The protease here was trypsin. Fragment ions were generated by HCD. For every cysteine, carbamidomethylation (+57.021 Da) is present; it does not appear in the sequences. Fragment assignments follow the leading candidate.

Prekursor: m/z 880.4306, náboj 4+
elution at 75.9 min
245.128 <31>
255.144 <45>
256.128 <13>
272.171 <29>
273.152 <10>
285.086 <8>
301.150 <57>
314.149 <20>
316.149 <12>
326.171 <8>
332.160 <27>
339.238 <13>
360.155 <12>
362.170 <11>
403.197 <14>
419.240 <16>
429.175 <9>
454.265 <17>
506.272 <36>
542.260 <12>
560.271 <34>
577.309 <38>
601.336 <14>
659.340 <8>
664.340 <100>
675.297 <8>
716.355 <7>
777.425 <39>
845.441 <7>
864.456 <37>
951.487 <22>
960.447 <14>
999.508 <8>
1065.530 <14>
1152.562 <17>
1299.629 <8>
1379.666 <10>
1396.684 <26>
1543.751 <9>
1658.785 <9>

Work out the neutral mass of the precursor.
Result 3517.693 Da; calc: (m/z − 1.00728) × 4.

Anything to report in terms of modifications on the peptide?
No, none.

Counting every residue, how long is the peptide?
Number of residues: 31.

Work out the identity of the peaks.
{"272.171": "y2 +PR", "419.240": "y3 +F", "506.272": "y4 +S", "577.309": "y5 +A", "664.340": "y6 +S", "777.425": "y7 +L", "864.456": "y8 +S", "951.487": "y9 +S", "1065.530": "y10 +N", "1152.562": "y11 +S", "1299.629": "y12 +F", "1396.684": "y13 +P", "1543.751": "y14 +F", "1658.785": "y15 +D", "301.150": "b3 +SNV", "255.144": "y2-NH3", "245.128": "y4-NH3++", "1379.666": "y13-NH3", "273.152": "a3", "314.149": "internal PFS-H2O", "316.149": "internal SLD", "326.171": "internal DPL", "332.160": "internal PFS", "339.238": "internal PLK", "360.155": "internal FDP", "362.170": "internal VFD", "403.197": "internal ASFP", "454.265": "internal DPLK", "560.271": "internal PFSLD", "601.336": "internal PLKDF", "659.340": "internal PFSLDV"}

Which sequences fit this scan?
SNVFDPFSLDVWDPLKDFPFSNSSLSASFPR (0.99)

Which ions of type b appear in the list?
b3.

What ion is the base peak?
Ion y6 is the peak at m/z 664.340: the last 6 residues (SASFPR), charge 1+.

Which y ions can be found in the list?
y2, y3, y4, y5, y6, y7, y8, y9, y10, y11, y12, y13, y14 and y15.

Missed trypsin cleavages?
Missed cleavages: 1; C-terminal to K16.